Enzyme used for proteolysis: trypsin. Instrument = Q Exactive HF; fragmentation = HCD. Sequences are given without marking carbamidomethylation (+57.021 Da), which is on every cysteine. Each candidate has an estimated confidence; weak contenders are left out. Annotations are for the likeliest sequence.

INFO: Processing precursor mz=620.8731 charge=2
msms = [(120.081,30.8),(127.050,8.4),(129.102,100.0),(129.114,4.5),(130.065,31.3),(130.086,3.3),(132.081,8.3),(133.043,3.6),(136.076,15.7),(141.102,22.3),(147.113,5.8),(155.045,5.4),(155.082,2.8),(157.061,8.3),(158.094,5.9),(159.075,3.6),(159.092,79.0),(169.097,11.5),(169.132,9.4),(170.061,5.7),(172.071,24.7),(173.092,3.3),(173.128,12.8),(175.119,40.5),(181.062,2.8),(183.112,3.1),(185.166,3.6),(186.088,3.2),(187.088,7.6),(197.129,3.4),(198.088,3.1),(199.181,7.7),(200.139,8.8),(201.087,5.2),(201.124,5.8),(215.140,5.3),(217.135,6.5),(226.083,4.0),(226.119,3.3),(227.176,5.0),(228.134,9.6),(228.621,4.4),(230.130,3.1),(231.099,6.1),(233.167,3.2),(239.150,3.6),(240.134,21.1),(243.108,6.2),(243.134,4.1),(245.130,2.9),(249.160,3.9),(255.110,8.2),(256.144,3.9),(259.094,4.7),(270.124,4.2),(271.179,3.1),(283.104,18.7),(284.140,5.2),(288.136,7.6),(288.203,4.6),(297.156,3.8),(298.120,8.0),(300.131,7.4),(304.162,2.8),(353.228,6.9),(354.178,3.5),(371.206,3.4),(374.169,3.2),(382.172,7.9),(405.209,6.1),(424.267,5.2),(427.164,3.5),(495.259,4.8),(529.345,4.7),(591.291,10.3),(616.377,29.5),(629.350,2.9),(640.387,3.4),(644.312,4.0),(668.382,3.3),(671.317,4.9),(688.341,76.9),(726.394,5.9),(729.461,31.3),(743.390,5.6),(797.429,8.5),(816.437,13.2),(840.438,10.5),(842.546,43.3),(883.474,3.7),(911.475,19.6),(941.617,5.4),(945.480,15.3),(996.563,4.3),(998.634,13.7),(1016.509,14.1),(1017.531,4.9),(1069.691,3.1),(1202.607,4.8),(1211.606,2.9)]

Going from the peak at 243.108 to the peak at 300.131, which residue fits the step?
The residue mass of glycine (G) is 57.021, which matches the gap of 57.023.

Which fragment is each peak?
y1 at 175.119 | y2 at 288.203 | y4 at 529.345 | y5 at 616.377 | y6 at 729.461 | y7 at 842.546 | y8 at 941.617 | y9 at 998.634 | b2 at 172.071 | b3 at 243.108 | b4 at 300.131 | y1-NH3 at 158.094 | y2-NH3 at 271.179 | b2-NH3 at 155.045 | b3-NH3 at 226.083 | b4-NH3 at 283.104 | b5-NH3 at 382.172 | b6-NH3 at 495.259 | internal AGV at 228.134 | imm. R at 129.114

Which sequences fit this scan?
- GNAGVLISQILR, confident

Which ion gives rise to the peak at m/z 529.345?
The annotation at m/z 529.345 is y4, which stands for the last 4 residues (QILR), charge 1+.